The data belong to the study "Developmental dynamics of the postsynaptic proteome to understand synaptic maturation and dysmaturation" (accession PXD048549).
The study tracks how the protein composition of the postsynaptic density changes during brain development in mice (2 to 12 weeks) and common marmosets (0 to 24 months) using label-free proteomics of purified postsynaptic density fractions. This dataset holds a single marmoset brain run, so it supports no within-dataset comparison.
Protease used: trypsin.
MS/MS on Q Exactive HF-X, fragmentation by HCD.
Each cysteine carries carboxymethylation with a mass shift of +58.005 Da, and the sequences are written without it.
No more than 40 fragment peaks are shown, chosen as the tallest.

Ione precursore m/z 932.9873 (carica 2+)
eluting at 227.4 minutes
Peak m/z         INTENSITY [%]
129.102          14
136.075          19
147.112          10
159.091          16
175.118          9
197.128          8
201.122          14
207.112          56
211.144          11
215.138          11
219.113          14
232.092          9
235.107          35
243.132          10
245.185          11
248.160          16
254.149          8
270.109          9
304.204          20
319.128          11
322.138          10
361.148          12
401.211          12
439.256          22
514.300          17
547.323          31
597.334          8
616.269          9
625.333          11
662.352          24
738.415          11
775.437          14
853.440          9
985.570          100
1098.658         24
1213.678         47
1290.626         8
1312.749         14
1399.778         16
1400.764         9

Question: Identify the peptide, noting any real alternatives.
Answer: SFSGSSVDLPLLDWLTK
Est. probability: 0.99
Next best: none close

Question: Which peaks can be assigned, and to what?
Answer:
y8 985.570
a2 207.112
y10 1213.678
b2 235.107
y4 547.323
y5 662.352
y9 1098.658
int. DLPL 439.256
imm(W) 159.091
y2 248.160
y12 1399.778
y6 775.437
y1-H2O 129.102
y11 1312.749
b4-H2O 361.148
int. LT 215.138
int. LP 211.144
int. PLLDW 625.333
int. PLLDWL 738.415
y1 147.112
b3 322.138
int. SGS 232.092
int. LT-H2O 197.128

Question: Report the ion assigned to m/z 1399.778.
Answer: The ion y12 gives the peak at m/z 1399.778; it corresponds to the last 12 residues (SVDLPLLDWLTK), charge 1+.

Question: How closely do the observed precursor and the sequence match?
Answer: Calculated m/z 932.9882 implies an error of -1.0 ppm.

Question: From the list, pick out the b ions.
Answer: b2 and b3.

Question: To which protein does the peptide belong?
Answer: Guanine deaminase (GDA, A0A8I3W5S5, Callithrix jacchus), residues 89 to 105.